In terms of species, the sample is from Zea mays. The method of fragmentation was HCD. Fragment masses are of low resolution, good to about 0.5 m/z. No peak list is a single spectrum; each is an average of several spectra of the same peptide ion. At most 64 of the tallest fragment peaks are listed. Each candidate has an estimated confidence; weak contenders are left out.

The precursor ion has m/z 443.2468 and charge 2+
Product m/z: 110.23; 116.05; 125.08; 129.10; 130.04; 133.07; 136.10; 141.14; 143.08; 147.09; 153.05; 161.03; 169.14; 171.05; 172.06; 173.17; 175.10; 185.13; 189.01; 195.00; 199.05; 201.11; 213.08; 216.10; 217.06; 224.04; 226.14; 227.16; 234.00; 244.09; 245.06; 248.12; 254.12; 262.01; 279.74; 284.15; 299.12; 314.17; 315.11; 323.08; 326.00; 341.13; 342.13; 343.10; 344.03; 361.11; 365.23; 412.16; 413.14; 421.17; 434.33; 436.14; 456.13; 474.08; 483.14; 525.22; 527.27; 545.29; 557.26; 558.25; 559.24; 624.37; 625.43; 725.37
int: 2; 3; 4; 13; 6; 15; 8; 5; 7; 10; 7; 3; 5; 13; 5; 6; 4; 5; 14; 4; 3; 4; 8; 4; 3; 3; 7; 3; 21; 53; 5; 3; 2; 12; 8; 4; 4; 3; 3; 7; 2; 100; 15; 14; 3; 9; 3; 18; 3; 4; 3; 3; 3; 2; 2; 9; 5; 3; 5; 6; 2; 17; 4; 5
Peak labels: 147.09 = y1, 244.09 = y2, 341.13 = y3, 412.16 = y4, 525.22 = y5, 624.37 = y6, 725.37 = y7, 262.01 = b2, 361.11 = b3, 474.08 = b4, 545.29 = b5, 129.10 = y1-H2O, 456.13 = b4-H2O, 527.27 = b5-H2O, 133.07 = a1, 234.00 = a2, 413.14 = y4 isotope, 625.43 = y6 isotope
Match: C[Carbamidomethyl]TVLAPPK
Conf.: secure, 99%
Mods: carbamidomethylation on C1 | Molecular formula: C39H68N10O11S | Monoisotopic mass: 884.4790 Da | Explained intensity: 56% | Bonds covered: 7 of 7 | Residues whose order the peaks leave open: none